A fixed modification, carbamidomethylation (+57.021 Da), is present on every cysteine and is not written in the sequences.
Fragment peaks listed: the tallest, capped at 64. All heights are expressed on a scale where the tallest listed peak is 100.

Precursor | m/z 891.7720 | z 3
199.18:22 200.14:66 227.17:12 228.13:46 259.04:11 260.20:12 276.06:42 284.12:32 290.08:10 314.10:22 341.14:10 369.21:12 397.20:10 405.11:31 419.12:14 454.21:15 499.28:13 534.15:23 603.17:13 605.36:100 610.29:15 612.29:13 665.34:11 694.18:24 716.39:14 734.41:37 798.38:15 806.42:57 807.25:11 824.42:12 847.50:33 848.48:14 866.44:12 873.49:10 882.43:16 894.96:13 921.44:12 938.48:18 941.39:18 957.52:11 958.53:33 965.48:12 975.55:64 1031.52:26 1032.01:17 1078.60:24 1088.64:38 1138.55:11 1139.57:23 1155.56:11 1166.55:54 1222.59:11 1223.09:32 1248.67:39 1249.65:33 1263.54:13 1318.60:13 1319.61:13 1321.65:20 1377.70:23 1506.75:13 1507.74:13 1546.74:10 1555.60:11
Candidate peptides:
1. PADISQWSGPLSLQEVDERPQHAL: very likely
PTMs: none; Formula: C117H181N33O39; Monoisotopic mass: 2672.3194 Da; Explained intensity: 13%; Bonds covered: 8 of 23; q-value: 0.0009; From protein: Phosphatidylethanolamine-binding protein 1 (Pebp1, A0A8C2MPJ6); Location: 2-25; Measured neutral mass: 2672.294 Da; Peptide ends: one end was not made by the enzyme
Labelled peaks: y8 = 965.48 | y11 = 1321.65 | y15^2+ = 866.44 | y16^2+ = 894.96 | y17^2+ = 938.48 | y18^2+ = 1031.52 | b3 = 284.12 | b4 = 397.20 | b6 = 612.29 | b7 = 798.38 | b12-NH3 = 1222.59 | a4 = 369.21

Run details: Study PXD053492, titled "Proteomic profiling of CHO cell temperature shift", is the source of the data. The material is from Cricetulus griseus. Conditions of this sample: strain: CHO-K1 (monoclonal antibody producing); material: cells; medium: SFM-II; treatment: temperature shift to 31 °C. Proteolysis: trypsin. The peptide ions were fragmented by HCD; the mass spectrometer was Orbitrap Eclipse.